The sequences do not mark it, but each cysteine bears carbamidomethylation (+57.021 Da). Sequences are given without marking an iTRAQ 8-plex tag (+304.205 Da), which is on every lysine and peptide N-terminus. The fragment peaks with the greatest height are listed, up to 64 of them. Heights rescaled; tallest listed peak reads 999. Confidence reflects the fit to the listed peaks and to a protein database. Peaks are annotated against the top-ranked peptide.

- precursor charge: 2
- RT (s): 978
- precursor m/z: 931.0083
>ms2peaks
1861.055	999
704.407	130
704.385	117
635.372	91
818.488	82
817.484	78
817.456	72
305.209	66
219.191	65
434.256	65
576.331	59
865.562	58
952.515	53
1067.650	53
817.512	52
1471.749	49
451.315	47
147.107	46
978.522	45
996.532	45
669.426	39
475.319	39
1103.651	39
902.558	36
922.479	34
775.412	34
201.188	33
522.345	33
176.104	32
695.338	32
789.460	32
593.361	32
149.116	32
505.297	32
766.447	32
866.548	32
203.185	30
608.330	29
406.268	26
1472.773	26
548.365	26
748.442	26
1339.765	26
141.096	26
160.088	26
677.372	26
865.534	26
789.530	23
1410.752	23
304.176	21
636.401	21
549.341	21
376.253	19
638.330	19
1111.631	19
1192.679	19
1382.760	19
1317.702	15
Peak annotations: {"451.315": "y1+ +K", "669.426": "y3+ +FA", "865.534": "y5+ +PV", "1067.650": "y7+ +TT", "1382.760": "y10+ +ESV", "608.330": "b3+ +SSE", "695.338": "b4+ +S", "996.532": "b7+ +VTT", "1410.752": "b11+", "978.522": "b7-H2O+", "1861.055": "p+"}
Likeliest peptide: SSESVTTPVFAK - 0.90
Calculated mass: 1860.0454 Da
Precursor error: -23.3 ppm
Intensity explained: 41%
Bond coverage: 7 of 11
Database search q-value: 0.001
Protein: Peptidase A1 domain-containing protein (Ahy_B06g083475, A0A444YPT7)
Organism: Arachis hypogaea
Stretches of unproven order: S1-S2, P8-V9, F10-A11

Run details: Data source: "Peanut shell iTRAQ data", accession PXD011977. Sampled organism(s): Arachis hypogaea. Experimental condition: run type: fraction series; material: shell; extract: high-pH reversed-phase peptide fraction; itraq channels: mixed treatment conditions. The peptides result from digestion with trypsin. Instrument of acquisition: TripleTOF 5600.